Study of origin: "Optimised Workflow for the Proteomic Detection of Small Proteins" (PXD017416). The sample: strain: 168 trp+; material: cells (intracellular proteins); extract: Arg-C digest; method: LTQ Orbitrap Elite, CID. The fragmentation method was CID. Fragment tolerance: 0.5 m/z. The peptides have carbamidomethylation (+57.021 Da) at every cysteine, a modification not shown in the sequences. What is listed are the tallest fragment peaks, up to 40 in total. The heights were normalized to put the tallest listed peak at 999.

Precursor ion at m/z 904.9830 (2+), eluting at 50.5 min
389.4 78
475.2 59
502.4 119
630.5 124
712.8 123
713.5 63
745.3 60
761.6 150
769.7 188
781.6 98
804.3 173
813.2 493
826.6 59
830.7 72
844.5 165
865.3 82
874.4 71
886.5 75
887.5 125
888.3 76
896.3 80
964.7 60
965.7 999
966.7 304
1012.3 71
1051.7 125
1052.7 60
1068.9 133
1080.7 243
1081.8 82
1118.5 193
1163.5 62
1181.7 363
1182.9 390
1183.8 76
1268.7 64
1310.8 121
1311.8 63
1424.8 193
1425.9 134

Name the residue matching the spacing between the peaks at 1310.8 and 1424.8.
Measured gap 114.0 versus residue mass 114.0: a match to asparagine (N).

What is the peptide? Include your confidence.
- ALSLNETDGFMKLITR, probability 0.99

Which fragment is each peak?
389.4 y_3, 502.4 y_4, 630.5 y_5, 712.8 y_12++, 761.6 y_6, 769.7 y_13++, 813.2 y_14++, 826.6 b_8-H2O, 844.5 b_8, 896.3 p-H2O++, 965.7 y_8, 966.7 y_8 M+1, 1080.7 y_9, 1081.8 y_9 M+1, 1181.7 y_10, 1310.8 y_11, 1311.8 y_11 M+1, 1424.8 y_12, 1425.9 y_12 M+1

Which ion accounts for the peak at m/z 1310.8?
At m/z 1310.8: y_11, corresponding to the last 11 residues (ETDGFMKLITR), charge 1+.

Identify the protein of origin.
Dihydrolipoyl dehydrogenase (pdhD, P21880), residues 389 to 404.

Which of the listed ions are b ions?
b8.

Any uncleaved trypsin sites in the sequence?
Yes, 1: after K12.